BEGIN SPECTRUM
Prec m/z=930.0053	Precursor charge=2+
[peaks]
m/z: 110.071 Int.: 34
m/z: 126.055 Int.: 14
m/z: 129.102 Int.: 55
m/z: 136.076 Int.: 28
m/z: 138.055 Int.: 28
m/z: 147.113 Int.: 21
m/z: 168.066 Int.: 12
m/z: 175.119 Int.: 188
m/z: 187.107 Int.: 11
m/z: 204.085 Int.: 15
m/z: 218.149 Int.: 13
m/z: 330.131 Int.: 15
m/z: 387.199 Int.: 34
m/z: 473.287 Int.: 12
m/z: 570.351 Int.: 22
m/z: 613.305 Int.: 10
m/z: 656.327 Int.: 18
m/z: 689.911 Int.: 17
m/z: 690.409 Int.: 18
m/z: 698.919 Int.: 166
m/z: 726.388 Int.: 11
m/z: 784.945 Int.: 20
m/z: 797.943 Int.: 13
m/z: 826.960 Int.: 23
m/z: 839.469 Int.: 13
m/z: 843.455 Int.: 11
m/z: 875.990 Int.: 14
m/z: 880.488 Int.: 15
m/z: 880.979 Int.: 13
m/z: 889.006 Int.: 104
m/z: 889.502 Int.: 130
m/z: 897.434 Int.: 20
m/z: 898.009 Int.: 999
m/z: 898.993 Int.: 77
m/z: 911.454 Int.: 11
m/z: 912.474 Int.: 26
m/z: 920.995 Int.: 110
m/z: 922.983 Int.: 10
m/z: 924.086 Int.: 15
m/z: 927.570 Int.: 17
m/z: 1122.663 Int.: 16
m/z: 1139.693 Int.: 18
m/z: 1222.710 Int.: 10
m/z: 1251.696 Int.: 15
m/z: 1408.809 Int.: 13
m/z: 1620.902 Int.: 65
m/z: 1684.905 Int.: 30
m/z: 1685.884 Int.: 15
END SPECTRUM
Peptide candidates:
- VTM[Oxidation]DKEGLLLLSRPDR | 90%
PTMs: oxidation on M3 | Molecular formula: C79H139N23O26S | Error: -1.2 ppm | Share of listed intensity explained: 69% | Bonds covered: 5 of 15 | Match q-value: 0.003 | Taxon: Bos taurus | Observed mass: 1857.996 Da
Annotation: {"y1": 175.119, "y3": 387.199, "y10 2+": 570.351, "y5-NH3": 613.305, "b6-CH4SO": 656.327, "y12-H2O 2+": 689.911, "y12-NH3 2+": 690.409, "y12 2+": 698.919, "y6-NH3": 726.388, "y7-NH3": 839.469, "y15 2+": 880.488, "p-CH4SO 2+": 898.009, "p-H2O 2+": 920.995, "y10-NH3": 1122.663, "y10": 1139.693, "y11-NH3": 1251.696, "b15-CH4SO": 1620.902, "b15": 1684.905}

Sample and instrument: The sample was sourced from Homo sapiens. Sample details: material: integrin adhesion complexes from keratinocytes; time: 72 h culture; extract: DTBP-crosslinked integrin adhesion complex isolation, in-gel trypsin digestion. Enzyme: trypsin. Spectra from Q Exactive HF.